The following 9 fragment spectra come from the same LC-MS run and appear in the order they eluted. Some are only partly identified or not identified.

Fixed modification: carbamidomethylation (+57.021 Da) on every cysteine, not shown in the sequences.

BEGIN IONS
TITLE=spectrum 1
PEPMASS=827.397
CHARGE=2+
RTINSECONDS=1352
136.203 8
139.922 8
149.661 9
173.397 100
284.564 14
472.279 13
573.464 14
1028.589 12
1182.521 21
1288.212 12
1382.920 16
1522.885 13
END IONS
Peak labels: 472.279 (b4) | 1182.521 (y10)
Matches:
#1 TLKEGVDYEVDEEK - low, 60%
#2 other - low, 40%
Precursor neutral mass: 1652.779 Da

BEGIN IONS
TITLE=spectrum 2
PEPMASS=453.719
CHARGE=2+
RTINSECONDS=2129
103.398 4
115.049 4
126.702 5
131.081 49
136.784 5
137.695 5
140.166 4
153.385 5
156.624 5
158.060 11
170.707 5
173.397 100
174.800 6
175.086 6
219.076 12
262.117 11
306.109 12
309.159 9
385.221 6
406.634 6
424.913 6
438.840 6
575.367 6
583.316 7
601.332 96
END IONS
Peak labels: nothing assigned
Matches: unknown
Precursor neutral mass: 905.423 Da

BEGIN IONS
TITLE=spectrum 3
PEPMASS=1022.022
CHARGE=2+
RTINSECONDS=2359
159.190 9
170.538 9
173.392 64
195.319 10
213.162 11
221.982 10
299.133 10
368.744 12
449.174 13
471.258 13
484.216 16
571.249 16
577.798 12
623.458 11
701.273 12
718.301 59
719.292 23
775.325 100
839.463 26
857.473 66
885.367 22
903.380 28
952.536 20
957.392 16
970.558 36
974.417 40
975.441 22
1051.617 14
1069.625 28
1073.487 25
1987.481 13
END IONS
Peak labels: nothing assigned
Matches: unidentified
Precursor neutral mass: 2042.029 Da

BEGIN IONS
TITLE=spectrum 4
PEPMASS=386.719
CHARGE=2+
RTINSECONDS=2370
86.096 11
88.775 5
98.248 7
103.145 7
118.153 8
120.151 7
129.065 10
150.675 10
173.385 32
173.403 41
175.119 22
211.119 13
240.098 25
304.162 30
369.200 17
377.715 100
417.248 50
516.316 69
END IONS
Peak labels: 86.096 (Imm-L/I) | 129.065 (b2) | 175.119 (y1) | 240.098 (b3-NH3) | 377.715 (precursor-H2O^2) | 516.316 (y4)
Matches:
#1 AGQLLDR - very low, 35%
#2 other - medium, 65%
Precursor neutral mass: 771.423 Da

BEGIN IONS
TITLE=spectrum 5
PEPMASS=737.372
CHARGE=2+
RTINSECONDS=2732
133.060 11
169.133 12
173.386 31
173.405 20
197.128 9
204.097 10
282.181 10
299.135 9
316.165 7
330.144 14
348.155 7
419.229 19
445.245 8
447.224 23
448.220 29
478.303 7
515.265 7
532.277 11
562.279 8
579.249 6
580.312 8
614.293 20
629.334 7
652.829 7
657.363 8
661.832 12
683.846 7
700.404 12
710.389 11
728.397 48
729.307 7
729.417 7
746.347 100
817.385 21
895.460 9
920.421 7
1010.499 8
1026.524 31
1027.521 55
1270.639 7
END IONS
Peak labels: nothing assigned
Matches: no reliable match
Precursor neutral mass: 1472.729 Da

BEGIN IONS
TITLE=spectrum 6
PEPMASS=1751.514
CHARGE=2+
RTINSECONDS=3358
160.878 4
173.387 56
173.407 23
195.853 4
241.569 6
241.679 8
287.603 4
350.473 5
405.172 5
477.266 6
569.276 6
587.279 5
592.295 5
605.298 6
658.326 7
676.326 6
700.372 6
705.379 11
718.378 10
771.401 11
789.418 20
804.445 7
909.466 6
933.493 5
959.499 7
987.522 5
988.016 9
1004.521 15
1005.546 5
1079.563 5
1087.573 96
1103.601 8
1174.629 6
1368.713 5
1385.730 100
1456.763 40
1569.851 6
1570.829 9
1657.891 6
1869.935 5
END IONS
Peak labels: nothing assigned
Matches: no confident match
Precursor neutral mass: 3501.013 Da

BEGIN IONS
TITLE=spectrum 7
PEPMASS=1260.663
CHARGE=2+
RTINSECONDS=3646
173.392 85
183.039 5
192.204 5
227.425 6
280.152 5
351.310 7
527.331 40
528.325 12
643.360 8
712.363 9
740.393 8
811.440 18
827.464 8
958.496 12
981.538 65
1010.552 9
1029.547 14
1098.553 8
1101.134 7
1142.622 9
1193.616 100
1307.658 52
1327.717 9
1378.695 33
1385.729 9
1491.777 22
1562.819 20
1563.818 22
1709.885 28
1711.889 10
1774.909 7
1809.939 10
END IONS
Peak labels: 527.331 (y5) | 712.363 (b7) | 811.440 (b8) | 958.496 (b9) | 981.538 (y9) | 1029.547 (b10) | 1142.622 (b11) | 1193.616 (y11) | 1307.658 (y12) | 1327.717 (b13) | 1378.695 (y13) | 1491.777 (y14) | 1562.819 (y15) | 1563.818 (y15 iso1) | 1709.885 (y16)
Matches:
#1 LMAADPIVFALANPDPEIDPALAR - fairly high, 90%
Cleavages seen: 9 of 23 | Taxon: Ferrimicrobium acidiphilum | Precursor neutral mass: 2519.311 Da | Stretches of unproven order: L1-I7, P14-D15, P16-D19, P20-R24

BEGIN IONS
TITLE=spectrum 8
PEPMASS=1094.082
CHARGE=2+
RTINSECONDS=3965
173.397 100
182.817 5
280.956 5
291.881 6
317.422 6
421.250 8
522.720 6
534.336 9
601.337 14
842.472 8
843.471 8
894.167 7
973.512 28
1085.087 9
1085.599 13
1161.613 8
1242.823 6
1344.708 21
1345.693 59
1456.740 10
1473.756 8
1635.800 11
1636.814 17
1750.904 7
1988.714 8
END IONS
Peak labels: nothing assigned
Matches: unassigned
Precursor neutral mass: 2186.149 Da

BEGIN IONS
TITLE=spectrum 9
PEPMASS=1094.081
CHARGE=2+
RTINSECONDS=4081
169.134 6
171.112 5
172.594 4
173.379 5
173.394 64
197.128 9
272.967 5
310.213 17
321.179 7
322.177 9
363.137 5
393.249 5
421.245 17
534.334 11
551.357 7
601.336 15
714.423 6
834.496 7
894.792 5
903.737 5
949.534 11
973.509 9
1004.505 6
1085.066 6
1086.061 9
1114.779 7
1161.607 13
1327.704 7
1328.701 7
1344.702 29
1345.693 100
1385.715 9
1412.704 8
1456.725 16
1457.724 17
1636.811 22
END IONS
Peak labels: nothing assigned
Matches: unidentified
Precursor neutral mass: 2186.147 Da
Part of the spectrum fits: QLPVIYQPSPDNSISLISSK (2+, m/z 1093.59): 321.179 (y3) | 551.357 (b5) | 714.423 (b6) | 834.496 (y8) | 1344.702 (y13)

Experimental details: Derived from Ferrimicrobium acidiphilum DSM 19497. Experimental condition: run type: fraction series; strain: DSM 19497; material: cells; fraction: basic reverse phase fraction 12. Enzymatic digestion was performed using trypsin. Run on Orbitrap Fusion, fragmented with HCD.